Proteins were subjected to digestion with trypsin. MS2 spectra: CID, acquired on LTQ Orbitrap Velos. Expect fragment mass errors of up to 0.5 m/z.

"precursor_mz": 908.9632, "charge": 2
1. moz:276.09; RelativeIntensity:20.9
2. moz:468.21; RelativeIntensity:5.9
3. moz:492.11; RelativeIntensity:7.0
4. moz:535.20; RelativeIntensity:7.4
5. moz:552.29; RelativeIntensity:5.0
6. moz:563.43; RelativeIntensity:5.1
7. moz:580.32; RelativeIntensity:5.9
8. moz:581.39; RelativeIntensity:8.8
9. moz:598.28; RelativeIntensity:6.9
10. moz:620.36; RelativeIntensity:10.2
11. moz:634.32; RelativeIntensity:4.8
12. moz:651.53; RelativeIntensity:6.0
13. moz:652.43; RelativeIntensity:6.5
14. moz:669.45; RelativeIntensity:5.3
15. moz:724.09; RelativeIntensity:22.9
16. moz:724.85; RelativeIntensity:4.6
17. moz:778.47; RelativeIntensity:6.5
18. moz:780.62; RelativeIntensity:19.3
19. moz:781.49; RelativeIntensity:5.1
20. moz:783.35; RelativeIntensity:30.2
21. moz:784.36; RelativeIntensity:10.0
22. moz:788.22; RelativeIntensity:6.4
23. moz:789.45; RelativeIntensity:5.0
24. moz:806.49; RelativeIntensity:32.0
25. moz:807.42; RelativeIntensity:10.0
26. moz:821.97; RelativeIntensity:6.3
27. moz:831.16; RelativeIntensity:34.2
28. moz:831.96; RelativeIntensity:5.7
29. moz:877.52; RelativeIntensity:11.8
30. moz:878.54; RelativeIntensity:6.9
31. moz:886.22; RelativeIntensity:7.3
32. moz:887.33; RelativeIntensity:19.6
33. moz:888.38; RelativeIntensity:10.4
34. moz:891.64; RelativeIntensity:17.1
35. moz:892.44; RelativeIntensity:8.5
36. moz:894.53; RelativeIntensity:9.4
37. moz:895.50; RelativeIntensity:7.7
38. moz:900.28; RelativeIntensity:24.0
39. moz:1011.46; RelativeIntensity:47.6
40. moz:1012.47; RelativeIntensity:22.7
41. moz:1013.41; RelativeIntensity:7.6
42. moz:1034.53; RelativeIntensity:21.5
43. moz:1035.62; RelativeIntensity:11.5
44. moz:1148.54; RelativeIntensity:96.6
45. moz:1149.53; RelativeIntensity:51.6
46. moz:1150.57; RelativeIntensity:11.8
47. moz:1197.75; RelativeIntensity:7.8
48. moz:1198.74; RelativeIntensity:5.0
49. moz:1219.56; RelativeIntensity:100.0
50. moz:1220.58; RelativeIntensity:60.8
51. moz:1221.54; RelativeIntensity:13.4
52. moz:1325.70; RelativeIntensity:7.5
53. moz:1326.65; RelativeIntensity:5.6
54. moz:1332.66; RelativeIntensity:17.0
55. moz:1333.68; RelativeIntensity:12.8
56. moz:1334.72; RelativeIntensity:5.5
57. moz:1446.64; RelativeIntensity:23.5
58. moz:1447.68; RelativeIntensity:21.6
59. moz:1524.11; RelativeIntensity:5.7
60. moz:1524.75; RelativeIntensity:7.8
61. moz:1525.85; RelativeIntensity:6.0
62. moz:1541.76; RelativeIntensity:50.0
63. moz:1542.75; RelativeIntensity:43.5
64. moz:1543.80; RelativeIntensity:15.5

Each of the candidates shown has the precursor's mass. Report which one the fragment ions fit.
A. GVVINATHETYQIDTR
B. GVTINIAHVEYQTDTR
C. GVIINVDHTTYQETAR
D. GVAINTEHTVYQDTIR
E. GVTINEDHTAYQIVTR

Pick B, GVTINIAHVEYQTDTR. Number of matched b and y ions: 8 for A, 20 for B, 3 for C, 3 for D and 8 for E.

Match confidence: 0.99
Interpreted peaks:
- 276.09: y2
- 468.21: b5-NH3
- 492.11: y4
- 580.32: b6-H2O
- 581.39: b6-NH3
- 598.28: b6
- 620.36: y5
- 652.43: b7-NH3
- 669.45: b7
- 724.09: y12^2
- 778.47: a8
- 780.62: y13^2
- 783.35: y6
- 784.36: y6+i
- 806.49: b8
- 807.42: b8+i
- 831.16: y14^2
- 877.52: a9
- 900.28: precursor-H2O^2
- 1011.46: y8
- 1012.47: y8+i
- 1034.53: b10
- 1035.62: b10+i
- 1148.54: y9
- 1149.53: y9+i
- 1197.75: b11
- 1198.74: b11+i
- 1219.56: y10
- 1220.58: y10+i
- 1325.70: b12
- 1326.65: b12+i
- 1332.66: y11
- 1333.68: y11+i
- 1446.64: y12
- 1447.68: y12+i
- 1524.75: b14-NH3
- 1525.85: b14-NH3+i
- 1541.76: b14
- 1542.75: b14+i